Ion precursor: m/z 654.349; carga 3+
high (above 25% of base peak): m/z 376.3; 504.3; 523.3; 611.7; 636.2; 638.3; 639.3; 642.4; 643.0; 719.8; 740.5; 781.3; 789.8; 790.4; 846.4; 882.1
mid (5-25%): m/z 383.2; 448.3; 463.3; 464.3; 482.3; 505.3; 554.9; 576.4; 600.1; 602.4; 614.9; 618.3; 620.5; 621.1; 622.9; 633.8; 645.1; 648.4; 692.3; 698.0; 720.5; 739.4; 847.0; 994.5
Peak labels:
| m/z | ion |
|---|---|
| 376.3 | y1 +K(+229.16) |
| 523.3 | y2 +F |
| 638.3 | y3 +D |
| 739.4 | y4 +T |
| 602.4 | y8++ |
| 740.5 | y10++ +FE |
| 789.8 | y11++ +V |
| 846.4 | y12++ +L |
| 882.1 | y13++ +A |
| 383.2 | b4 |
| 482.3 | b5 +V |
| 448.3 | b8++ +FEH |
| 994.5 | b9 +V |
| 554.9 | b10++ +N |
| 611.7 | b11++ +N |
| 719.8 | b13++ +TD |
| 648.4 | p-H2O+++ |
| 639.3 | y3 isotope |
Peptide: TPALVFEHVNNTDFK(+229.16)
Est. probability: 0.99
Chemical formula: C87[13C]4H138N21[15N]O26
Theoretical neutral mass: 1960.0257 Da
Order not fixed by the main ion series: T1-P2, F6-E7

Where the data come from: Sampled organism(s): Homo sapiens. Sample conditions: strain: SH-SY5Y; material: cell lysate; extract: streptavidin enrichment of probe-labelled proteins. Digestion enzyme: trypsin. How were the spectra acquired? On Orbitrap Fusion Lumos, using CID. Fragment masses are of low resolution, good to about 0.5 m/z.